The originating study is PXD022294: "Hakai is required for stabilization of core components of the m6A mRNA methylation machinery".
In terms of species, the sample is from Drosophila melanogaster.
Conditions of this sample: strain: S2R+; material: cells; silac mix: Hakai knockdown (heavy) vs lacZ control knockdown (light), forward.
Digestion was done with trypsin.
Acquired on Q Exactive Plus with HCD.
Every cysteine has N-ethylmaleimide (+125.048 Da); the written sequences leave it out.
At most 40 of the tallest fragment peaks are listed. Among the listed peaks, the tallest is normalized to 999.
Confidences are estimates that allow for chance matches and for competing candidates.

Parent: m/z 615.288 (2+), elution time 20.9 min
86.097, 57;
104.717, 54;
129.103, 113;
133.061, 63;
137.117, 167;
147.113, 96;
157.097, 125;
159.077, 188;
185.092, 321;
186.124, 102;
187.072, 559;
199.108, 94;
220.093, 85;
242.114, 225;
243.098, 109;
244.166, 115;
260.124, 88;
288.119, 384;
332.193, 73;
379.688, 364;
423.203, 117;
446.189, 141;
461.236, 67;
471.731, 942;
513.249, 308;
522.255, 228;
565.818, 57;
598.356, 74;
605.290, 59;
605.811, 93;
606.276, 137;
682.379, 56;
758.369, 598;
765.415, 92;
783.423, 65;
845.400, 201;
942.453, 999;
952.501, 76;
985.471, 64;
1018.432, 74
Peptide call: DATPSPAEEGQK
Certainty: 0.99
Explained intensity: 77% | Protein: Serine/threonine-protein phosphatase 2B catalytic subunit 3 (CanA-14F, Q9VXF1) | Species: Drosophila melanogaster | Observed mass: 1228.561 Da | Order taken from the database: D1-A2, P6-E8, G10-Q11
Fragment assignments: y1-H2O+ (129.103) | y1+ (147.113) | int(PS-CO) (157.097) | a2+ (159.077) | int(PS) (185.092) | b2+ (187.072) | int(TP) (199.108) | a3+ (260.124) | b3+ (288.119) | y3+ (332.193) | y7++ (379.688) | y8++ (423.203) | y4+ (461.236) | y9++ (471.731) | y10-H2O++ (513.249) | y10++ (522.255) | precursor-H2O++ (606.276) | y7+ (758.369) | y8+ (845.400) | y9+ (942.453)